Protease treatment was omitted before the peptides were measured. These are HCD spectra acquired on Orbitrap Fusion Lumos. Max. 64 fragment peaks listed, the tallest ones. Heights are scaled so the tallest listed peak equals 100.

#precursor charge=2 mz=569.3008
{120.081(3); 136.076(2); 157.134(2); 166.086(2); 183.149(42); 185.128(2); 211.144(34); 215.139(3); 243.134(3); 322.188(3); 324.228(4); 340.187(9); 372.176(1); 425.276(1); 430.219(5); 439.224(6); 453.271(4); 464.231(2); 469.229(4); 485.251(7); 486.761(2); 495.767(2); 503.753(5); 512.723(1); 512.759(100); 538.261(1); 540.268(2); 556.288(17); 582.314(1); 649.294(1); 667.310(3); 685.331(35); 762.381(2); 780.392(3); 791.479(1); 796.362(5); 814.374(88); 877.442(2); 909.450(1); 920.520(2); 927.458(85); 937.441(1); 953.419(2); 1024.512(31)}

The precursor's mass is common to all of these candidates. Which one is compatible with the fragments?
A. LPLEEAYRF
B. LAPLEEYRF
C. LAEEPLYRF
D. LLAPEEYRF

The answer is LPLEEAYRF, option A. The counts of b and y ions that match are 15 for A, 8 for B, 8 for C and 7 for D.

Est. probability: 0.99
Identified fragments: 166.09 -> y1 +F, 322.19 -> y2 +R, 485.25 -> y3 +Y, 556.29 -> y4 +A, 685.33 -> y5 +E, 814.37 -> y6 +E, 927.46 -> y7 +L, 464.23 -> y7^2, 1024.51 -> y8 +P, 512.76 -> y8^2, 211.14 -> b2 +LP, 324.23 -> b3 +L, 453.27 -> b4 +E, 582.31 -> b5 +E, 486.76 -> b8^2 +AYR, 796.36 -> y6-18, 909.45 -> y7-18, 503.75 -> y8-18^2, 183.15 -> a2, 425.28 -> a4, 215.14 -> internal LE-28, 243.13 -> internal LE, 340.19 -> internal PLE, 372.18 -> internal LEE, 469.23 -> internal PLEE, 540.27 -> internal PLEEA, 120.08 -> F immonium, 136.08 -> Y immonium